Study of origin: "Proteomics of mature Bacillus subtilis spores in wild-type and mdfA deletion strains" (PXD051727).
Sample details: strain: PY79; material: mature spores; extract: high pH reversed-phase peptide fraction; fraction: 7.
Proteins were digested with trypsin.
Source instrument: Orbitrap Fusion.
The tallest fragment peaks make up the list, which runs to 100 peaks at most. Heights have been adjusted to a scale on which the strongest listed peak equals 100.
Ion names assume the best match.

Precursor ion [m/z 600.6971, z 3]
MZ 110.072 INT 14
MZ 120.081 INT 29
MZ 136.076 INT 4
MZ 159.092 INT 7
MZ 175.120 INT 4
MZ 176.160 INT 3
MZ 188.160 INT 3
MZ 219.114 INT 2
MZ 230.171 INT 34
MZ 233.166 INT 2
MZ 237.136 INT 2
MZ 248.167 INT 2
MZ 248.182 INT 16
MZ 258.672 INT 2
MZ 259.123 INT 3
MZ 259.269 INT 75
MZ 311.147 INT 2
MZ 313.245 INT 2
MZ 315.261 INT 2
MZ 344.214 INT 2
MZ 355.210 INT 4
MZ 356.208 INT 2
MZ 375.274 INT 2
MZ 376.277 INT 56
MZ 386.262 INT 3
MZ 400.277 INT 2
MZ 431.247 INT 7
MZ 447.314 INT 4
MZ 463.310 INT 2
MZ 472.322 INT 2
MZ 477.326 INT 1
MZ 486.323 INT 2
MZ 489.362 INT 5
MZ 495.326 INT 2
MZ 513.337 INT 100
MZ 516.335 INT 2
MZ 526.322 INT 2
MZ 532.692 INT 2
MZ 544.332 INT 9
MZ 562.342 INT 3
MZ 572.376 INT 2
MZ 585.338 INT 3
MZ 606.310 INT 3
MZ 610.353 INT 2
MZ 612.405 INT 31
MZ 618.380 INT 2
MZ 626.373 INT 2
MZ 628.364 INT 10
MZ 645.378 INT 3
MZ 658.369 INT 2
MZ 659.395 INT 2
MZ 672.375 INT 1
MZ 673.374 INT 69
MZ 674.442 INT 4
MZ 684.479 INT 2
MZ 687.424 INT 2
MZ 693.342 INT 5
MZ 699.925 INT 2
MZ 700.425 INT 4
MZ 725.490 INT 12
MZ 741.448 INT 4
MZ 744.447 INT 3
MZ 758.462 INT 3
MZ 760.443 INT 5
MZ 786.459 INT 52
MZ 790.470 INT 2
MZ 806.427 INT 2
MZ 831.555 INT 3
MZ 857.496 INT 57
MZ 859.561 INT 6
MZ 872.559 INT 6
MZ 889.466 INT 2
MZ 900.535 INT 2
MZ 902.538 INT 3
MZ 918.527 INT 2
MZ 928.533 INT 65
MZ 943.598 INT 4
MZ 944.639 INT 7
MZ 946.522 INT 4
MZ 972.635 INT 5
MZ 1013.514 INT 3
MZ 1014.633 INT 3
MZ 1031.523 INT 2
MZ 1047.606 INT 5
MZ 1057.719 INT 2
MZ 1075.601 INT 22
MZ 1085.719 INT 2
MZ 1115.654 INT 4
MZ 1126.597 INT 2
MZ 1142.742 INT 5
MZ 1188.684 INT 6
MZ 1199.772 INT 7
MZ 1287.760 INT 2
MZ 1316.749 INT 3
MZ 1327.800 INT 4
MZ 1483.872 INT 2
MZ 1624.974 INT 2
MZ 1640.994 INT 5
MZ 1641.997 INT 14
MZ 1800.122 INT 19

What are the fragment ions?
[(376.277, "y1 +K[TMT6plex]"), (513.337, "y2 +H"), (612.405, "y3 +V"), (725.490, "y4 +L"), (872.559, "y5 +F"), (943.598, "y6 +A"), (1014.633, "y7 +A"), (344.214, "b1 +[TMT6plex]-N"), (431.247, "b2 +S"), (544.332, "b3 +I"), (673.374, "b4 +E"), (786.459, "b5 +I"), (857.496, "b6 +A"), (928.533, "b7 +A"), (1075.601, "b8 +F"), (1188.684, "b9 +L"), (1287.760, "b10 +V"), (495.326, "y2-H2O"), (526.322, "b3-H2O"), (516.335, "a3"), (645.378, "a4"), (758.462, "a5"), (900.535, "a7"), (1047.606, "a8"), (219.114, "AF internal"), (237.136, "VH internal"), (110.072, "imm H"), (120.081, "imm F"), (230.171, "tag ion")]

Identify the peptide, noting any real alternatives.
{"[TMT6plex]-NSIEIAAFLVHK[TMT6plex]": 0.99}

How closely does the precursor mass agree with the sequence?
Using the theoretical m/z of 600.6976, one obtains an error of -0.9 ppm.